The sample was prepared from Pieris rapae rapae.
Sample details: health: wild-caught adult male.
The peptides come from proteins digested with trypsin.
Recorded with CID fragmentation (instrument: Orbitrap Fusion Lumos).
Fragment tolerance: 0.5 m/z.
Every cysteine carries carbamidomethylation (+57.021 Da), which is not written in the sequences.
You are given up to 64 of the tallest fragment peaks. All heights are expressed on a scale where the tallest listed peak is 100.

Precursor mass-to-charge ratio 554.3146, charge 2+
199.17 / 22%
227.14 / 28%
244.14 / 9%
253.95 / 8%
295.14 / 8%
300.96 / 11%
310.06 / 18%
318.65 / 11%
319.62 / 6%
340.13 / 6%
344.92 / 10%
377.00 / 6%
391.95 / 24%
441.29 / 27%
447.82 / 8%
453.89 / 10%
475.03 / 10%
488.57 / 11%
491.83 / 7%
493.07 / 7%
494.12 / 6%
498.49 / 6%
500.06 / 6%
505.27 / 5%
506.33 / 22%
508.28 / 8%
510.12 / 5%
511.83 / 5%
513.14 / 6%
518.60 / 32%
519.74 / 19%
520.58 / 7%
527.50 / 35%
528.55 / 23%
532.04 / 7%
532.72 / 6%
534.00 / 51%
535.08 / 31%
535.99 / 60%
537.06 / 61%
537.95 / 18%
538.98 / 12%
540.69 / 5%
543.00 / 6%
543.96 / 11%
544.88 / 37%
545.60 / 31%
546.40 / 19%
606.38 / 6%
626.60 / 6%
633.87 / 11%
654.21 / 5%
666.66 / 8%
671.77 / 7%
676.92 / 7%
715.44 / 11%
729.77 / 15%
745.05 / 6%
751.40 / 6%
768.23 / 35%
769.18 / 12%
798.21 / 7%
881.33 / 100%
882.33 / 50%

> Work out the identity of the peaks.
310.06 y2 +YK, 654.21 y5 +CAI, 768.23 y6 +N, 881.33 y7 +I, 441.29 y7++, 227.14 b2 +IL, 340.13 b3 +I, 798.21 b7, 199.17 a2, 544.88 parent-H2O++, 769.18 y6 13C, 882.33 y7 13C

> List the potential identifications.
- ILINCAIYK [98%]